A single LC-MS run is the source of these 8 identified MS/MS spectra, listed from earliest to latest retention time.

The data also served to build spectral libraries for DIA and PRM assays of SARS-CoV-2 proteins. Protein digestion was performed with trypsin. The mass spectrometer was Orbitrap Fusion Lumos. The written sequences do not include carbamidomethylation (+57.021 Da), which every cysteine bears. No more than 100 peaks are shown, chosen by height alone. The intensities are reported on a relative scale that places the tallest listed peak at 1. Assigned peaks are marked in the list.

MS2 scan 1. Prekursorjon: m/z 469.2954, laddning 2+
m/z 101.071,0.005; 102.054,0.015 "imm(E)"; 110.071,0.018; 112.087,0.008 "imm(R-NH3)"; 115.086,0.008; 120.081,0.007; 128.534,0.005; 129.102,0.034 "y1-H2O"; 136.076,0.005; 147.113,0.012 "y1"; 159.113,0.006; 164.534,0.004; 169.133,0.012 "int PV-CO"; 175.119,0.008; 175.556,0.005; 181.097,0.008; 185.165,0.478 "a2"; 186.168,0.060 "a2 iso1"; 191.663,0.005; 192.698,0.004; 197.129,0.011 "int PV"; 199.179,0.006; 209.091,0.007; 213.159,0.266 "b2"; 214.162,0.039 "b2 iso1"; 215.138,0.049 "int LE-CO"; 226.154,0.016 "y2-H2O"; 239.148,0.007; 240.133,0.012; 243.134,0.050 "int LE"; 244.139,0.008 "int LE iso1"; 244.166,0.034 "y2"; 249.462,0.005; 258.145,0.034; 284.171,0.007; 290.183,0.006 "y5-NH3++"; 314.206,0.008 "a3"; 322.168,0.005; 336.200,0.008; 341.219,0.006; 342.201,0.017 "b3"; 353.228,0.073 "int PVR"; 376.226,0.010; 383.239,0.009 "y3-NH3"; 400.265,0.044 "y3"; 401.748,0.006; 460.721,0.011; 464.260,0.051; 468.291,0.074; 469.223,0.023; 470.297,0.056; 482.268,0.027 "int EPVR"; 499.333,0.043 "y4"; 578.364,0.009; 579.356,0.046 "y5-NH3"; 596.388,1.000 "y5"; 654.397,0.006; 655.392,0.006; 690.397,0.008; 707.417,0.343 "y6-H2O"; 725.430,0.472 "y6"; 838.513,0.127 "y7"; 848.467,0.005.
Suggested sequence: VLEPVRPK [0.99]

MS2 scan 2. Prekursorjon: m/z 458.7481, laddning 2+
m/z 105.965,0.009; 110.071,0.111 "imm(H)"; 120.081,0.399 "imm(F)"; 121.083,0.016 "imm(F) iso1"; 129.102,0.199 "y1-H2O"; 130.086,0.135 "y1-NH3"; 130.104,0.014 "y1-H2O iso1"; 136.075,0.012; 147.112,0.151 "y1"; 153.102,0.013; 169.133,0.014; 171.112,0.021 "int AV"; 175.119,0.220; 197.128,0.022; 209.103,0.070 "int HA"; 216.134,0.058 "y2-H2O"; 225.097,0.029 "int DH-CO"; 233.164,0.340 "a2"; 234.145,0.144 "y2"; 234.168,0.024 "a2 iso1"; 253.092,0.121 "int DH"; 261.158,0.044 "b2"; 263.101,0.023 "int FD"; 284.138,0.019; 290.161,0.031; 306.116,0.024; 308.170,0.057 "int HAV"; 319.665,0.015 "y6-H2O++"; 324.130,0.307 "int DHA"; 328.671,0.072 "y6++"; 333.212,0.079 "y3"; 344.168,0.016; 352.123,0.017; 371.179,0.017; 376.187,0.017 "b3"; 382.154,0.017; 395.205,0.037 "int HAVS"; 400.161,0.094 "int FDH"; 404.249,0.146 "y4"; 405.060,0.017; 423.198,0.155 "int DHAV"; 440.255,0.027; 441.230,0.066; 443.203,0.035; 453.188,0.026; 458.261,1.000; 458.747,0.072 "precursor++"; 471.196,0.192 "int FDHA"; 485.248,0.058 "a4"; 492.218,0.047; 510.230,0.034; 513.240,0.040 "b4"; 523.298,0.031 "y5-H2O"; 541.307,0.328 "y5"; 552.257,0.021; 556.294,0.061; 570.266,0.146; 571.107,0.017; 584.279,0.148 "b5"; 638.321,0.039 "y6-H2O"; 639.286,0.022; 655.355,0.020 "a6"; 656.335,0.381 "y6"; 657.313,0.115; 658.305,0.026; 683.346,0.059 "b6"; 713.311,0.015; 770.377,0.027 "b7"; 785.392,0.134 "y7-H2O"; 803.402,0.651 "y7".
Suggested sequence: LFDHAVSK [0.99]

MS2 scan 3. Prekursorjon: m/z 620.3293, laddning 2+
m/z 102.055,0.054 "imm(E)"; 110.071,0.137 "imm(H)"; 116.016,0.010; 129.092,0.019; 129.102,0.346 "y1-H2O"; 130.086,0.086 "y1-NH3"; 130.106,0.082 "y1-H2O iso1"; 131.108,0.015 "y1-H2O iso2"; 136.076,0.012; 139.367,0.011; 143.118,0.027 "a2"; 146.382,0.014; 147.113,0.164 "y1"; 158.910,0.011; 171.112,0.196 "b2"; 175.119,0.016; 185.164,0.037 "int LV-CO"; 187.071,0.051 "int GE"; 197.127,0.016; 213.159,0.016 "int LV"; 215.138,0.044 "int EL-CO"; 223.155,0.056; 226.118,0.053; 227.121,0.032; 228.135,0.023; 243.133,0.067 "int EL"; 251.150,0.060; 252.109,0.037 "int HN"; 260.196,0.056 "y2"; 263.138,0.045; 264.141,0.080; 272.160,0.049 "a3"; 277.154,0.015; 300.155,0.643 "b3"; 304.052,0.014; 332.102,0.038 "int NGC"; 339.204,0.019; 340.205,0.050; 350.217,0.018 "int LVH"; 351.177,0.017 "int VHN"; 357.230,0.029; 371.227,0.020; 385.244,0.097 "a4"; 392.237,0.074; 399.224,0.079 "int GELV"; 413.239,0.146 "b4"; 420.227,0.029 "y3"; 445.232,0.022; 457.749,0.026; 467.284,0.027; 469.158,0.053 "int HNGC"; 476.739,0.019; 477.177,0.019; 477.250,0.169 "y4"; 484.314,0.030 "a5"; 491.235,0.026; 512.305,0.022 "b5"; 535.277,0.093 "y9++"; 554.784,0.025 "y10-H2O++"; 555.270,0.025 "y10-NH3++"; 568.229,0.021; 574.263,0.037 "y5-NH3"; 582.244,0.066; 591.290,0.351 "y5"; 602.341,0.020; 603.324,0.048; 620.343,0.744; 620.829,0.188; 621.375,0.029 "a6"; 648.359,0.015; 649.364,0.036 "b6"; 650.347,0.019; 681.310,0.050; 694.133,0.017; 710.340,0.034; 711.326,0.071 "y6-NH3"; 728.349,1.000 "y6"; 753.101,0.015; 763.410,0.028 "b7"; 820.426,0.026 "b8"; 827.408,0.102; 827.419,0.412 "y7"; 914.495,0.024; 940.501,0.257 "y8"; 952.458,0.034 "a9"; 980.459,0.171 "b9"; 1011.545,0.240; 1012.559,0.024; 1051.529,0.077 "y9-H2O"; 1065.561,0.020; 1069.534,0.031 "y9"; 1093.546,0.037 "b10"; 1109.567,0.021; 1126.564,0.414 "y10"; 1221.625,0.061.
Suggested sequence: LGELVHNGCIK [0.99]

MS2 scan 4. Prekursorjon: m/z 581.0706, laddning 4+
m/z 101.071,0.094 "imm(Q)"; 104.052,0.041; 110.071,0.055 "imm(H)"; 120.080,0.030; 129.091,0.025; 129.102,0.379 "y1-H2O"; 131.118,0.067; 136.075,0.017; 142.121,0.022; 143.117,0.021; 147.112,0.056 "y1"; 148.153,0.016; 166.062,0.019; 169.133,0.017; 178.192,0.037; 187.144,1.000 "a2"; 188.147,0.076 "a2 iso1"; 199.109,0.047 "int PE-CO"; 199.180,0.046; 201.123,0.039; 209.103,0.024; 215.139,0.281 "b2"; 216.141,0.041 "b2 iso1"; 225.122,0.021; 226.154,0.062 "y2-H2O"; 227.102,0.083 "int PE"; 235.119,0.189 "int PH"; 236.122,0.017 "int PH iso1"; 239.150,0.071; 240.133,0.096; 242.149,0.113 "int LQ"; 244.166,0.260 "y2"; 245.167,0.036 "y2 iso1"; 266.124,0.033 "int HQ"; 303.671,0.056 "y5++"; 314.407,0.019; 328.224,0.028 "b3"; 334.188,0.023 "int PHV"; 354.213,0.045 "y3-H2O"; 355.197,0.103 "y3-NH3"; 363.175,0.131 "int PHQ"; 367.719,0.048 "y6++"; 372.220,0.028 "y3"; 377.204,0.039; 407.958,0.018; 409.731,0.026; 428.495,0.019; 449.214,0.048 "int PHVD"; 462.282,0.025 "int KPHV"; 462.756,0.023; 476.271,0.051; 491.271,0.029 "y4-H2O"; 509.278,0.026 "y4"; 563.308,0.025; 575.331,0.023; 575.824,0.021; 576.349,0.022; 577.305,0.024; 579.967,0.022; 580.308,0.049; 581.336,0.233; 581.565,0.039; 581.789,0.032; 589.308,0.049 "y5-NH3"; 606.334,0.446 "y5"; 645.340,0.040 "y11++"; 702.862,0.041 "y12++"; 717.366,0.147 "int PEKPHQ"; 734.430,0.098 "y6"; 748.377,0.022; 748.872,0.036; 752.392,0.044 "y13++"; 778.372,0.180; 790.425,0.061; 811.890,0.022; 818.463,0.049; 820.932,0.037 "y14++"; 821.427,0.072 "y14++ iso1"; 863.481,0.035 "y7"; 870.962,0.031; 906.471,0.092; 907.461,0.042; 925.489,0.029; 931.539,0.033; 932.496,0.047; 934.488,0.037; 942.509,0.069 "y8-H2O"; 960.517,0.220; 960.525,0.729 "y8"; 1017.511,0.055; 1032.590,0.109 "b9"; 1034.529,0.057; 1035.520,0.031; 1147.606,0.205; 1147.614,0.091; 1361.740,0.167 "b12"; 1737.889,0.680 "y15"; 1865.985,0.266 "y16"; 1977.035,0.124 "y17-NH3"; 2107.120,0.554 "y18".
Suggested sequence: TLLQKPHVDITDPEKPHQPK [0.99]

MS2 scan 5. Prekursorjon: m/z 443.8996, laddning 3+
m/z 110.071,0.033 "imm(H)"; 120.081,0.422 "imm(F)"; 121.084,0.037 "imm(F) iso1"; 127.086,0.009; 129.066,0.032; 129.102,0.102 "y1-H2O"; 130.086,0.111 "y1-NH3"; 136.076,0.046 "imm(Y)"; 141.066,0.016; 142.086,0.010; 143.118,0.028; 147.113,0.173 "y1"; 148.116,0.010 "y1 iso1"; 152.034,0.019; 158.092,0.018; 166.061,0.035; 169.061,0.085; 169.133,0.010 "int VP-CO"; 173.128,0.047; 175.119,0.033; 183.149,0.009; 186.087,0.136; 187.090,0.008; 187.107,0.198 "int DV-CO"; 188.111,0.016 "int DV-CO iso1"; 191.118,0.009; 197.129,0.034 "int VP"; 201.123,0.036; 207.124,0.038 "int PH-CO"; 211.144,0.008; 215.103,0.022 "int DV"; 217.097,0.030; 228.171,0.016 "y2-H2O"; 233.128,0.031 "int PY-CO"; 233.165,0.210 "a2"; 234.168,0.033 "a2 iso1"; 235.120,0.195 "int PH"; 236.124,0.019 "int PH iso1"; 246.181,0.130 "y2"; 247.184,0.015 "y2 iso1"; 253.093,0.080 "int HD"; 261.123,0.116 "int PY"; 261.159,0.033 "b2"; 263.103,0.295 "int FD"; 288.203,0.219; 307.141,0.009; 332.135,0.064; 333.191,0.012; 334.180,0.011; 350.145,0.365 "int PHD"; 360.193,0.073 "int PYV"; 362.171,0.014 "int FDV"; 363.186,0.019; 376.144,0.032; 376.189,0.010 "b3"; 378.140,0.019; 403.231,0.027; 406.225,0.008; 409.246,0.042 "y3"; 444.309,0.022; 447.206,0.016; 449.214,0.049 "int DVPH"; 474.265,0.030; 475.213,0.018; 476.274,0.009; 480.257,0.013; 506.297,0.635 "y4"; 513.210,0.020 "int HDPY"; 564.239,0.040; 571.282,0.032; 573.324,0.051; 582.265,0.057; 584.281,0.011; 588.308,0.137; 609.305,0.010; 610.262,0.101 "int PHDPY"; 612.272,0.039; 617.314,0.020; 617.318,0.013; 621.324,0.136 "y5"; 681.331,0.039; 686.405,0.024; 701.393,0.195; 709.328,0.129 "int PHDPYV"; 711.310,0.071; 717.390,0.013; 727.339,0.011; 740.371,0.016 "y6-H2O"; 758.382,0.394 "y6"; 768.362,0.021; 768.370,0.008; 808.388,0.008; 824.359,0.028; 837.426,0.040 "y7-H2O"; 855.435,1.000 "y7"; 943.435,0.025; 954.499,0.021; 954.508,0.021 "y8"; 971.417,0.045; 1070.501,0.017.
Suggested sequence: LFDVPHDPYVK [0.99]

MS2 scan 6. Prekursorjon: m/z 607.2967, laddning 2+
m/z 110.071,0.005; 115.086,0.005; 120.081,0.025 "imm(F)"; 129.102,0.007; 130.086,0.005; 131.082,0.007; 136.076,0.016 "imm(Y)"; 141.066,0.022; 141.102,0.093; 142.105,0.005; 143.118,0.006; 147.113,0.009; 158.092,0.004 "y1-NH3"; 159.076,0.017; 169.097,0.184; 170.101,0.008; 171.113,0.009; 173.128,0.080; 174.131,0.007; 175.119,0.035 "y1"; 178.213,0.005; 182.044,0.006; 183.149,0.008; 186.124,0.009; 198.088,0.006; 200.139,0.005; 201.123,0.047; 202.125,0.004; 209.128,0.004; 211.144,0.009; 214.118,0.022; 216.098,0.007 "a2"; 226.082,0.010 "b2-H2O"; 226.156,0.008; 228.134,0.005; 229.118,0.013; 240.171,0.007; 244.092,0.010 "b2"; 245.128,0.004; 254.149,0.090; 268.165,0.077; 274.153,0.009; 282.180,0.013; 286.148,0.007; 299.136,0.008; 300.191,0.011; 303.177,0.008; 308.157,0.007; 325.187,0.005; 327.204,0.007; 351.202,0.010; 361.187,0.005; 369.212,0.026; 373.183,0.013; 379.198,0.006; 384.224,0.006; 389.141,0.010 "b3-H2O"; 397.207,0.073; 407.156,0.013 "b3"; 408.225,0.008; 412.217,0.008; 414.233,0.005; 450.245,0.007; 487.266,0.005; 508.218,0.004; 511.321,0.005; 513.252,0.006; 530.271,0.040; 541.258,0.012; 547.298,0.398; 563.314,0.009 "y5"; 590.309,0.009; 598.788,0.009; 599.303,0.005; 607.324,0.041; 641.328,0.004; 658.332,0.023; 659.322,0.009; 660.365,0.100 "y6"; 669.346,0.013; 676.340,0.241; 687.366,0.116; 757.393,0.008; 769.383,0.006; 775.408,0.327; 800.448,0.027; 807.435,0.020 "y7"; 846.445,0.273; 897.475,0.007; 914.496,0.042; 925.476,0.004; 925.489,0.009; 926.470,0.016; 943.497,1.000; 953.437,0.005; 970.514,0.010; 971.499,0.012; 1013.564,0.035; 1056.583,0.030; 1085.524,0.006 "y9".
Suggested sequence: QDYFPTLSSR [0.90]

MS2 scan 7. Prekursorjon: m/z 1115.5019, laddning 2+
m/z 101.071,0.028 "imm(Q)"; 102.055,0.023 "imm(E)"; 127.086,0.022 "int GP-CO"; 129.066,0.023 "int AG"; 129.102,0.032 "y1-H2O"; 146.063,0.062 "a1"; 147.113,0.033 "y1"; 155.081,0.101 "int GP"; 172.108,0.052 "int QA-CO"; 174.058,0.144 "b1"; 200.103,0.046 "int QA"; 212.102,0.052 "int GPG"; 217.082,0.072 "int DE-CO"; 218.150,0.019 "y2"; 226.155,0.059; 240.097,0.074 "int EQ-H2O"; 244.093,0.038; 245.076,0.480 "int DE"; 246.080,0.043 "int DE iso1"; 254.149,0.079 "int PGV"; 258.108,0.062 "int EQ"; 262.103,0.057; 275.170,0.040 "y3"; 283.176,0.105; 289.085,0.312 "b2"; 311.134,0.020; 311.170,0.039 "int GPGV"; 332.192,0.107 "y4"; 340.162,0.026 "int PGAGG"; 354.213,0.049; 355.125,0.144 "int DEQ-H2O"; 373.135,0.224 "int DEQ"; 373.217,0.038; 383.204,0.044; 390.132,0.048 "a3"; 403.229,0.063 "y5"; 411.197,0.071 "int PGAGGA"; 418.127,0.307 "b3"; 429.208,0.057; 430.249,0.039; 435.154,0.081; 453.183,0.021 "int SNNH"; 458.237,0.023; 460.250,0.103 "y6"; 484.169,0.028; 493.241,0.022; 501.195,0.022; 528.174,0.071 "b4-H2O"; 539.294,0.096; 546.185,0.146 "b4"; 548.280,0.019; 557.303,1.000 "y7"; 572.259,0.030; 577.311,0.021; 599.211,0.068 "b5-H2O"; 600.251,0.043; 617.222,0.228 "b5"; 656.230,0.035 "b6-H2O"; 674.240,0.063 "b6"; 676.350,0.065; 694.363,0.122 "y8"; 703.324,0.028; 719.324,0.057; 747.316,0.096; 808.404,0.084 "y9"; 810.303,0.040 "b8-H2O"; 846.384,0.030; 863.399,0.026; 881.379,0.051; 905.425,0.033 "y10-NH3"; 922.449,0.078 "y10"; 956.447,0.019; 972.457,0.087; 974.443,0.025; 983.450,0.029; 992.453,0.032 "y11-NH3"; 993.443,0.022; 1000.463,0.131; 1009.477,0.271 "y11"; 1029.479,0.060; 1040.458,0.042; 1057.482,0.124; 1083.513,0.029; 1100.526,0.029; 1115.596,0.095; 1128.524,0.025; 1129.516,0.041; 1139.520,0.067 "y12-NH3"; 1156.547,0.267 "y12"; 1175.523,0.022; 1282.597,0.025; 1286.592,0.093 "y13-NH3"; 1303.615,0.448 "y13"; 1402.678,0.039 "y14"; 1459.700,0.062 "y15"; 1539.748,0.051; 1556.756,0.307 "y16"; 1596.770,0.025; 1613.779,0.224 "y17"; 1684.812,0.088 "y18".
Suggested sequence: [Acetyl]-MDEQAGPGVFFSNNHPGAGGAK [0.99]

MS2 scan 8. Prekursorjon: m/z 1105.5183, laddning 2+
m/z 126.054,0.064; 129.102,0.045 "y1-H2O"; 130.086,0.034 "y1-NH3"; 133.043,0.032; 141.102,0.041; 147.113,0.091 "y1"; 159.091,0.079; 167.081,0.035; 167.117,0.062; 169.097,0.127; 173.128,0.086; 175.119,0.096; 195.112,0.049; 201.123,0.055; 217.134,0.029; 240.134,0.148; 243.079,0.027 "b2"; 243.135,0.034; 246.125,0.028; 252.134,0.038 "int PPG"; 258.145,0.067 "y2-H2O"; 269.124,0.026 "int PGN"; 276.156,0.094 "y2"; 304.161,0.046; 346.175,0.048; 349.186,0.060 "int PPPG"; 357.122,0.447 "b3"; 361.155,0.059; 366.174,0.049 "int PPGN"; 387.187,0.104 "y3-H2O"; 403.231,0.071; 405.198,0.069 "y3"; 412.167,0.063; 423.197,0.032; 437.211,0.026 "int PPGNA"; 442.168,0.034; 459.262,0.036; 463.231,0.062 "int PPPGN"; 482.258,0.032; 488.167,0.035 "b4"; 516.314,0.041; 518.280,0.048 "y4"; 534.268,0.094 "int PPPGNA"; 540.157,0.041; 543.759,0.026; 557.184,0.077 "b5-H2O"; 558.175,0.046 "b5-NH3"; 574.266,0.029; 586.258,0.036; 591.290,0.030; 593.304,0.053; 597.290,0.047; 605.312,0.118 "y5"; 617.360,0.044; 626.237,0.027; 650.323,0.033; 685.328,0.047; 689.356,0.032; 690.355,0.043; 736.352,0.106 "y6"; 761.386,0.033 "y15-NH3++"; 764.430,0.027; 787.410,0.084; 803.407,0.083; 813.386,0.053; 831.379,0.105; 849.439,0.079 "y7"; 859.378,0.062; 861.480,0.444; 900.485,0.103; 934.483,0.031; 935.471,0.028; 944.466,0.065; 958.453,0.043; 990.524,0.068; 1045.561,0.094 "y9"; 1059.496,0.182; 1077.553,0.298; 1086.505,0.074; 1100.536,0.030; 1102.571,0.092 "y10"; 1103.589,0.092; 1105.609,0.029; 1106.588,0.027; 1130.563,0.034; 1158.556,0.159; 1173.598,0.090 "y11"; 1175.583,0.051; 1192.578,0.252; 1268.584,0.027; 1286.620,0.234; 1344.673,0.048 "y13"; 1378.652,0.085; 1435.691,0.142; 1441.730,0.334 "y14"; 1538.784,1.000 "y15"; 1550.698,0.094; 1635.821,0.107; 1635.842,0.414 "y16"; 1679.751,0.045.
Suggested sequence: [Gln->pyro-Glu]-QMNMSPPPGNAGPVIMSIEEK [0.99]